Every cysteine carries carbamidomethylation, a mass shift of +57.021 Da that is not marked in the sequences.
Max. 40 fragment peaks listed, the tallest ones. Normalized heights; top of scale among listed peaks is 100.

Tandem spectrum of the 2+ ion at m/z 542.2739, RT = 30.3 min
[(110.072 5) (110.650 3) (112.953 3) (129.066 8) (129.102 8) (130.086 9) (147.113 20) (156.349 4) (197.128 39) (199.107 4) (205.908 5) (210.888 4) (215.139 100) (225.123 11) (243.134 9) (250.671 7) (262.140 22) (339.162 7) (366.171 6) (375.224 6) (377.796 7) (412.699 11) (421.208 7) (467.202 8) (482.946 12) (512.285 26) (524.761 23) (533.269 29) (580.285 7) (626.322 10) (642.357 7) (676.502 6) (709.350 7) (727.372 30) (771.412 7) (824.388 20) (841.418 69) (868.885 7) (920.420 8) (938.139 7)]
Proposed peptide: EINTNHLDK (prob. 99%)
Modifications: none | Molecular formula: C45H74N14O17 | Error: -2.2 ppm | Explained intensity: 70% | Bonds covered: 7 of 8 | From protein: Isopentenyl-diphosphate Delta-isomerase 1 (IDI1, Q13907) | Location: 3-11
What each peak is: {"215.139": "a2", "841.418": "y7", "727.372": "y6", "533.269": "parent-H2O(2+)", "512.285": "y4", "262.140": "y2", "147.113": "y1", "824.388": "y7-NH3", "225.123": "b2-H2O", "412.699": "y7-NH3(2+)", "626.322": "y5", "243.134": "b2", "130.086": "y1-NH3", "920.420": "b8-NH3", "467.202": "int. NTNH", "129.102": "y1-H2O", "421.208": "y7(2+)", "339.162": "b3-H2O", "375.224": "y3", "110.072": "immonium H"}

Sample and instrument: Sample origin: Homo sapiens. The technique used to fragment the peptides was HCD.